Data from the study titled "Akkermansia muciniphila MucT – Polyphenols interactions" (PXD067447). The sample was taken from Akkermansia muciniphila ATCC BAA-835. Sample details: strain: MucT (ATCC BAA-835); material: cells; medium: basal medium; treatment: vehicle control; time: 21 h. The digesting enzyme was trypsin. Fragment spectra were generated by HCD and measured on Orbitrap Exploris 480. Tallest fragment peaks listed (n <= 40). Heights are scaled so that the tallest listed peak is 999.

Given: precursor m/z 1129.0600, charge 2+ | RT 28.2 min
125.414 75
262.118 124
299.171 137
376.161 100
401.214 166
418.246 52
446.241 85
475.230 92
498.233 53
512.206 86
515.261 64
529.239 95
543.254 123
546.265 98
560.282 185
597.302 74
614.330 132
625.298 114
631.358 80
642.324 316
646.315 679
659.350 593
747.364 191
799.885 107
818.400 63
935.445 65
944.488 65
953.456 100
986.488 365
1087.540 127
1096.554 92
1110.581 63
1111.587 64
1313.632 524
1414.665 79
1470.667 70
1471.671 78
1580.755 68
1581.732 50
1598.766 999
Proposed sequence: ALNFNVPSTPETPAATPGNSSGK (almost certain, 99%)
Modifications: none
Chemical formula: C97H153N27O35
Monoisotopic mass: 2256.1022 Da
Mass error: +1.4 ppm
Intensity explained: 77%
Bond coverage: 10 of 22
Taxon: Akkermansia muciniphila
Residues the ladder does not order: A1-N3, P7-T9, P10-E11, P13-A14, P17-K23
Explained peaks: [(1598.766, "y17"), (646.315, "y7"), (659.350, "b6"), (1313.632, "y14"), (986.488, "y11"), (642.324, "b6-17"), (747.364, "y8"), (560.282, "b5"), (299.171, "b3"), (1087.540, "y12"), (262.118, "int. NF"), (543.254, "b5-17"), (799.885, "y17(2+)"), (376.161, "int. NFN"), (475.230, "int. NFNV"), (446.241, "b4"), (631.358, "a6"), (1580.755, "y17-18"), (944.488, "b9"), (818.400, "y9"), (418.246, "a4"), (1581.732, "y17-17")]